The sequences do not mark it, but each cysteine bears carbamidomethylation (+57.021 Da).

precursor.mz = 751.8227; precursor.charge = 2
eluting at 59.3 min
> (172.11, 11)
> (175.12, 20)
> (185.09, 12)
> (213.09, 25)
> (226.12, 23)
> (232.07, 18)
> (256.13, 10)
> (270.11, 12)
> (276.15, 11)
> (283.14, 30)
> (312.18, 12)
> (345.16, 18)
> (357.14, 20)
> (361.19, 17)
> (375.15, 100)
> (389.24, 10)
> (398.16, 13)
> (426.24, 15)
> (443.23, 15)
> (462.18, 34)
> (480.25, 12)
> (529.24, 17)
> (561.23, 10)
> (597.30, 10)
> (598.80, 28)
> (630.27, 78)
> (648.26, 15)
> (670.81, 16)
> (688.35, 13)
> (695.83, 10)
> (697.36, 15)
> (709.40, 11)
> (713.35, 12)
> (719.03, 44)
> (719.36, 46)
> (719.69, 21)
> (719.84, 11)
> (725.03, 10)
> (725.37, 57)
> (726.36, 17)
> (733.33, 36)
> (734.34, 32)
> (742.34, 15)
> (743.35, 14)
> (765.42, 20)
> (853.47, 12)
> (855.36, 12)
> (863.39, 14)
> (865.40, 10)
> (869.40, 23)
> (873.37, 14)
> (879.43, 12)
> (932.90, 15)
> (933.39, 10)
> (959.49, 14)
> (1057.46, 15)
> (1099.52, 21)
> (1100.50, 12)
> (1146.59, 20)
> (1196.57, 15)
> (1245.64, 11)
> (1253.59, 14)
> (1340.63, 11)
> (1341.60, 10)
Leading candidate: CALTDSPQPASPDGS
Match confidence: 99%
PTMs: only the fixed ones | Chemical formula: C60H95N17O26S | Intensity explained: 28% | Source protein: Elongator complex protein 2 (Elp2, A0A8C2LN87) | Species: Cricetulus griseus | Neutral mass: 1501.631 Da | Residues the ladder does not order: C1-A2, P7-Q8, P9-A10, P12-S15
Marked peaks: 375.15 -> y4+, 462.18 -> y5+, 630.27 -> y7+, 1057.46 -> y11+, 232.07 -> b2+, 345.16 -> b3+, 561.23 -> b5+, 648.26 -> b6+, 873.37 -> b8+, 357.14 -> y4-H2O+, 855.36 -> b8-H2O+, 256.13 -> int. PAS, 270.11 -> int. PDG

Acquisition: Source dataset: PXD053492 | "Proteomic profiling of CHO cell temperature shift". This sample is of Cricetulus griseus origin. The digest was prepared with trypsin. Spectra were acquired by HCD fragmentation; the instrument was Orbitrap Eclipse.